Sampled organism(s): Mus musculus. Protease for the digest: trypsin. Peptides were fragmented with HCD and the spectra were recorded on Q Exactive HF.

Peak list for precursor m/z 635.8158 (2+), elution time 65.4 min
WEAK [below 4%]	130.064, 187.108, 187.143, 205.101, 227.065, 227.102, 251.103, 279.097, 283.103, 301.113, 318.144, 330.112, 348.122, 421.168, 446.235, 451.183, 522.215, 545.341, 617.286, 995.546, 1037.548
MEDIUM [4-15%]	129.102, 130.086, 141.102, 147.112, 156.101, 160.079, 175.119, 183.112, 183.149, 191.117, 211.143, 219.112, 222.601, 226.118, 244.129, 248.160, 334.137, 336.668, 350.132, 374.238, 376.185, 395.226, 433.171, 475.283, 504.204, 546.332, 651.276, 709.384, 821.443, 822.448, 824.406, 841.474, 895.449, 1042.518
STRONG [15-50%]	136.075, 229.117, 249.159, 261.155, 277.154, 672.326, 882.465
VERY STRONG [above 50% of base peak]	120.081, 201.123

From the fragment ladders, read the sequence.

Precursor (2+) at m/z 635.8158: neutral mass 1269.617 Da.

Beginning at water plus a proton (19.018), read the y ions from the C-terminus:
y1 147.112: +128.094 = K
y2 261.155: +114.043 = N
y3 374.238: +113.083 = L/I
y4 475.283: +101.045 = T
y6 709.384: +234.101 = maybe A + Y, or F + S, or H + P; order not shown
y7 824.406: +115.022 = D
y8 895.449: +71.043 = A
y9 1042.518: +147.069 = F
From the last y ion to the whole peptide (MH+): 228.11 = maybe D + L/I, or E + V, or M + P; order not shown

Stepping through the b ions from the N-terminus, beginning from a proton (1.007):
b2 229.117: +228.110 = maybe D + L/I, or E + V, or M + P; order not shown
b3 376.185: +147.068 = F

Partial sequence: <228.110>FAD<234.101>TLNK. Mass does not tell L from I, so L stands for either.

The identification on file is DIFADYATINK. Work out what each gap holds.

The gap of 228.110 is DI, calculated 228.111.
The gap of 234.101 is YA, calculated 234.100.
Peptide mass: 1269.624 Da (calculated).

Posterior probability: 99%
What each peak is: Imm-F at 120.08; y1-H2O at 129.10; y1-NH3 at 130.09; Imm-Y at 136.08; y1 at 147.11; int FA-CO at 191.12; a2 at 201.12; int FA at 219.11; b2 at 229.12; y2-NH3 at 244.13; int DY-CO at 251.10; y2 at 261.16; int DY at 279.10; int FAD at 334.14; int ADY at 350.13; y3 at 374.24; b3 at 376.19; int ADYA at 421.17; int DYAT at 451.18; y4 at 475.28; y6 at 709.38; y7 at 824.41; y8 at 895.45; y9 at 1042.52
Probably co-isolated: IYIPLPEEAAR (2+), giving y1 at 175.12; b2 at 277.15; y4 at 446.24; y6 at 672.33; y8 at 882.47; y9 at 995.55